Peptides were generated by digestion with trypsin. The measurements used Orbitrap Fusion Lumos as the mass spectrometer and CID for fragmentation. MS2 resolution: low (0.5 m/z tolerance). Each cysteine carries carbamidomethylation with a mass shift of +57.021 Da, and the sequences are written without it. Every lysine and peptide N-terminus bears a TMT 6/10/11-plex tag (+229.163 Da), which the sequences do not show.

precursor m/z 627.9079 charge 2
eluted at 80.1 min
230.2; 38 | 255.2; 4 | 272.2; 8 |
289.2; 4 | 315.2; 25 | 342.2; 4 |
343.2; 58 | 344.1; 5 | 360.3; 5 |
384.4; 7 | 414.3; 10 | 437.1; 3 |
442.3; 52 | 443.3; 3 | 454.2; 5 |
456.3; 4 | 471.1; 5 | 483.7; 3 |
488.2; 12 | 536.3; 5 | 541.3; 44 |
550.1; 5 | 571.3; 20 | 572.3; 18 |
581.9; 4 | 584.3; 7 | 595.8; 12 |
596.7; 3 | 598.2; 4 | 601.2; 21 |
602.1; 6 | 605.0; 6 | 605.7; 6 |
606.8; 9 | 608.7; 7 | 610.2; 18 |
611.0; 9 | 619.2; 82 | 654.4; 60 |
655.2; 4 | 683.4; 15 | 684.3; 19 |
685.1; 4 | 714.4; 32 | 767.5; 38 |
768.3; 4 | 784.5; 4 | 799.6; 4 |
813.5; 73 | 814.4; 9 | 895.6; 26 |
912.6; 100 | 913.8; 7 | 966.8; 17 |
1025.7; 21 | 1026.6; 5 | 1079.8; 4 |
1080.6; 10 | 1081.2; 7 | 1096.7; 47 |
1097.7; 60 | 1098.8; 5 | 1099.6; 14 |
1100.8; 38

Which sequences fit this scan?
LVVLLQANR
Assignment confidence: confident

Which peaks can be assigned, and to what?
[(272.2, "y2-NH3"), (289.2, "y2"), (315.2, "a1"), (342.2, "y3-H2O"), (343.2, "b1"), (360.3, "y3"), (414.3, "a2"), (442.3, "b2"), (443.3, "b2 iso1"), (471.1, "y4-NH3"), (488.2, "y4"), (541.3, "b3"), (584.3, "y5-NH3"), (601.2, "y5"), (602.1, "y5 iso1"), (619.2, "precursor-H2O^2+"), (654.4, "b4"), (655.2, "b4 iso1"), (714.4, "y6"), (767.5, "b5"), (813.5, "y7"), (814.4, "y7 iso1"), (895.6, "b6"), (912.6, "y8"), (1080.6, "b8")]

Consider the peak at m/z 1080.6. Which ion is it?
m/z 1080.6, ion b8, the first 8 residues (LVVLLQAN), charge 1+.

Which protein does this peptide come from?
Annexin A5 (ANXA5, P08758), residues 153 to 161.

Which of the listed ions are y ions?
y2, y3, y4, y5, y6, y7 and y8.

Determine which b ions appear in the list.
b1, b2, b3, b4, b5, b6 and b8.